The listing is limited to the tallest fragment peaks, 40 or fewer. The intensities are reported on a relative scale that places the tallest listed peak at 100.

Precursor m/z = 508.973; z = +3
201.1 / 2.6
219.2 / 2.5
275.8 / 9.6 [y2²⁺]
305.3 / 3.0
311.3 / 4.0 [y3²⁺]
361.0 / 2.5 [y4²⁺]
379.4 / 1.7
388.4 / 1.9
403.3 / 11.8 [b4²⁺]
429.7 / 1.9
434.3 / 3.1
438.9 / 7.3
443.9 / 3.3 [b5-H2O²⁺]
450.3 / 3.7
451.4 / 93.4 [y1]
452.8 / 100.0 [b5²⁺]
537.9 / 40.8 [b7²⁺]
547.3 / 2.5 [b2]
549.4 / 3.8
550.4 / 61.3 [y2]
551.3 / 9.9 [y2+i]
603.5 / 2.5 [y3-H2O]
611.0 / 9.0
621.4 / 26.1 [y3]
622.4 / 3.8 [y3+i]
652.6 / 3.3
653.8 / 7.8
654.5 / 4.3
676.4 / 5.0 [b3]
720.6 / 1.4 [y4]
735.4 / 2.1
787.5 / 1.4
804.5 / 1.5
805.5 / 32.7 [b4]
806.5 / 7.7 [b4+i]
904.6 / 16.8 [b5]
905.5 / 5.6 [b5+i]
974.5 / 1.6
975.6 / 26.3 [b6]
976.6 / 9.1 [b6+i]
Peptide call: (+304.21)-ELEEVAVK(+304.21) (0.99)
Formula: C54[13C]14H117N15[15N]2O21 | Theoretical neutral mass: 1523.9020 Da | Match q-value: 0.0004 | Protein match: T-complex 11 like 1 (Tcp11l1, A0A8I5ZPS2) | Observed mass: 1523.897 Da | Residues whose order the peaks leave open: E1-L2

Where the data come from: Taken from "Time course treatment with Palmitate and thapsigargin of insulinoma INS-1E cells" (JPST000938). Taxonomy: Rattus rattus. The protease here was trypsin. Instrument = LTQ Orbitrap Velos; fragmentation = CID. MS2 resolution: low (0.5 m/z tolerance).